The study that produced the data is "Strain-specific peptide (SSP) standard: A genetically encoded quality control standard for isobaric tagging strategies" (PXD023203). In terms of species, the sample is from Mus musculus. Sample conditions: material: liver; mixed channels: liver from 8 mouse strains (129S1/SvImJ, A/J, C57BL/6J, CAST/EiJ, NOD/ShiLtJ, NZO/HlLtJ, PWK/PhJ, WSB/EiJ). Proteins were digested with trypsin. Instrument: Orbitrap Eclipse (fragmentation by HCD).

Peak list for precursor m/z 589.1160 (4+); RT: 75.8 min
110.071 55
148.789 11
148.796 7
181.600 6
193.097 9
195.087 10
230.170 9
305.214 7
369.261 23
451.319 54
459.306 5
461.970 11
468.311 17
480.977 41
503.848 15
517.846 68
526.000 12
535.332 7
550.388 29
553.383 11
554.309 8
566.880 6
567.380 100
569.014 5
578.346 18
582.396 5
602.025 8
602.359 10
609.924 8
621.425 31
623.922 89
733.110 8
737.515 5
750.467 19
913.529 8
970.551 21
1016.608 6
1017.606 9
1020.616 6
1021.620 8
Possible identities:
1. [TMTpro]-K[TMTpro]PTVVLHGYEAVK[TMTpro]	confident
Mods: a TMTpro tag on the N-terminus, a TMTpro tag on K1 and a TMTpro tag on K13; Molecular formula: C91[13C]21H184N20[15N]6O27; Matched intensity: 82%; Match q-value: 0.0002; Precursor neutral mass: 2352.435 Da; Residues the ladder does not order: P2-T3
Fragment annotation: 110.071 is H immonium; 195.087 is internal HG; 305.214 is intact tag; 369.261 is b1++; 451.319 is y1; 459.306 is b3-H2O++; 461.970 is b7+++; 468.311 is b3++; 480.977 is b8+++; 517.846 is b4++; 535.332 is b9+++; 550.388 is y2; 554.309 is y7++; 567.380 is b5++; 578.346 is b10+++; 602.025 is b11+++; 602.359 is b11+++ iso1; 621.425 is y3; 623.922 is b6++; 737.515 is b1; 750.467 is y4; 913.529 is y5; 970.551 is y6